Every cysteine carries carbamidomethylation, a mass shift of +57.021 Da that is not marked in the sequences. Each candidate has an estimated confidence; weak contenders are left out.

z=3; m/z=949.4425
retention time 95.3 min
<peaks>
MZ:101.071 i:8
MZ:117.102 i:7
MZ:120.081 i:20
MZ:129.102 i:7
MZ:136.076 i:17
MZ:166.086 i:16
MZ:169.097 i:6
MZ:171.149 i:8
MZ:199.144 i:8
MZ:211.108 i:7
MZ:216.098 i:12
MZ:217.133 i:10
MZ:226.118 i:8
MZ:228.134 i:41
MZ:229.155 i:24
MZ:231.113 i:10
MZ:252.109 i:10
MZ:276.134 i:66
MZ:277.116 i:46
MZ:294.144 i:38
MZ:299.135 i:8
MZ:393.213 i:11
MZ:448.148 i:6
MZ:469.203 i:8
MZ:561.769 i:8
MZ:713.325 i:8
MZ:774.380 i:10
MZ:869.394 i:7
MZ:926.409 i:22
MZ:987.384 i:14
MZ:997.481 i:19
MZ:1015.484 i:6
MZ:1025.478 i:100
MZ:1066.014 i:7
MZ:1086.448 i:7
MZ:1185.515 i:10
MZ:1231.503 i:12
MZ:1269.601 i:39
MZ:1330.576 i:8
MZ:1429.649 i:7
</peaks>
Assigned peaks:
| m/z | ion |
|---|---|
| 166.086 | y1 +F |
| 294.144 | y2 +Q |
| 393.213 | y3 +V |
| 252.109 | b2 +NH |
| 869.394 | b9 |
| 926.409 | b10 +G |
| 1025.478 | b11 +V |
| 561.769 | b12 2+ +P |
| 1269.601 | b13 +F |
| 276.134 | y2-H2O |
| 277.116 | y2-NH3 |
| 997.481 | a11 |
| 171.149 | internal VV-CO |
| 199.144 | internal VV |
| 216.098 | internal AGS |
| 226.118 | internal PQ |
| 228.134 | internal VQ |
| 448.148 | internal NAM[Oxidation]D |
| 469.203 | internal PQNE |
| 713.325 | internal PFPQNE |
| 101.071 | imm(Q) |
| 120.081 | imm(F) |
Candidates, best first:
* NHPGFAGSTGVPFPQNEANAM[Oxidation]DVVVQF (0.90)
Calculated monoisotopic mass: 2845.3130 Da
Mass error: -2.6 ppm
Matched intensity: 74%
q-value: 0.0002
Protein match: Phosphatidylserine lipase ABHD16A (ABHD16A, O95870)
Observed mass: 2845.306 Da
Residues the ladder does not order: N1-H2, P3-T9, P14-V24

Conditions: The sample under study is from Homo sapiens. Experimental condition: material: prefrontal cortex, sarkosyl-insoluble filament extract; clinical group: FTLD-TDP type C; extract: sarkosyl-insoluble, chymotrypsin digest; fraction: 4. Proteolysis: chymotrypsin. Mass spectrometer Q Exactive Plus, fragmentation HCD.